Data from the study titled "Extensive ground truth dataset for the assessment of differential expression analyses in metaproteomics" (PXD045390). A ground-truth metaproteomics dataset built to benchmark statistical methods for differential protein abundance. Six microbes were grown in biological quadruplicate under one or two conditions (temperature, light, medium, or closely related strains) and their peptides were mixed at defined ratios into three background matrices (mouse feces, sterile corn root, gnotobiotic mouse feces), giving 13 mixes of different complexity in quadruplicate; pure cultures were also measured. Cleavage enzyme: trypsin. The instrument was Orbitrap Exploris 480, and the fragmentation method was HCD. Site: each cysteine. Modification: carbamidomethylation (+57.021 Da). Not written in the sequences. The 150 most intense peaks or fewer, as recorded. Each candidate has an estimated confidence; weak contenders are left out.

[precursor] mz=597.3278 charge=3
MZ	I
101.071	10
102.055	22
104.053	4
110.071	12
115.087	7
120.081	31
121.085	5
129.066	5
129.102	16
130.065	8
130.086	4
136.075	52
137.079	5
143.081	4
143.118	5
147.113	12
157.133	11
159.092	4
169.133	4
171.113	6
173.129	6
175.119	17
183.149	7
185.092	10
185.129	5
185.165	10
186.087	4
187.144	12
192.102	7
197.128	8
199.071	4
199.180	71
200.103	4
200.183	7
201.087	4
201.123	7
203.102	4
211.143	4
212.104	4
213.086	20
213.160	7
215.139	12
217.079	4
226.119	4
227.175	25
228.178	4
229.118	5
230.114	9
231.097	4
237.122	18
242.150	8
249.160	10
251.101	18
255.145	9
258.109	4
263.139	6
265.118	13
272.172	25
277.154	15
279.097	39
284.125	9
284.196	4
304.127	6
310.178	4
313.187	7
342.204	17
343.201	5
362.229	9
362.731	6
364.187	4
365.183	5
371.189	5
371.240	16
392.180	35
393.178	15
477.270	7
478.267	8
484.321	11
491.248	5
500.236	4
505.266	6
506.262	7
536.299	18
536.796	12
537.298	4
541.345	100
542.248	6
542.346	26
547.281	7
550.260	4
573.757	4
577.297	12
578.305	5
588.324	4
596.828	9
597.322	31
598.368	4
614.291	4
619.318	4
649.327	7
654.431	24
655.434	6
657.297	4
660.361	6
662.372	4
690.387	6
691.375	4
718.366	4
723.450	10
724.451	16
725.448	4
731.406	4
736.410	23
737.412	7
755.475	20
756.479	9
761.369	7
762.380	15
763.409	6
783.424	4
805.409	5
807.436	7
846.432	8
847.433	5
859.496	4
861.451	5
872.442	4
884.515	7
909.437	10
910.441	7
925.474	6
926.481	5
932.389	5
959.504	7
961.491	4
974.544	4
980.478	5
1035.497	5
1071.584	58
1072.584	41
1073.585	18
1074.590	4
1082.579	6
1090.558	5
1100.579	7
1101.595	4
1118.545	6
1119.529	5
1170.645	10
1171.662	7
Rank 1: YTGAIAIDTETLGLVPR
Certainty: 99%
Runners-up: nothing close
Modifications: none
Molecular formula: C80H132N20O26
Precursor error: -0.3 ppm
Share of listed intensity explained: 31%
Neutral mass: 1788.962 Da
Order taken from the database: Y1-T2, G3-A4
Fragment annotation: y5 = 541.345, immonium Y = 136.075, y5 isotope = 542.346, y2 = 272.172, y6 = 654.431, immonium E = 102.055, y7 = 755.475, a2 = 237.122, y1 = 175.119, y3 = 371.240, b4 = 393.178, b2 = 265.118, b6 = 577.297, y4 = 484.321, y2-17 = 255.145, internal-TGA = 230.114, y7 isotope = 756.479, a5 = 478.267, internal-GAI = 242.150, b5 = 506.262, internal-GAIA = 313.187, y8 = 884.515, y10-18 = 1082.579, y6 isotope = 655.434, b3-18 = 304.127, b7 = 690.387, b11-18 = 1118.545, b6 isotope = 578.305, b8 = 805.409, immonium Y isotope = 137.079, b10 = 1035.497, a4 = 365.183, internal-TGA-18 = 212.104, internal-LGL = 284.196
Further peaks fit a co-eluting peptide: LLDYIVPDTVHVLYK, 3+, precursor 596.67. Ions: y1 = 147.113, b2 = 227.175, y2 = 310.178, b3 = 342.204, b4 = 505.266, y9 = 1071.584, y10 = 1170.645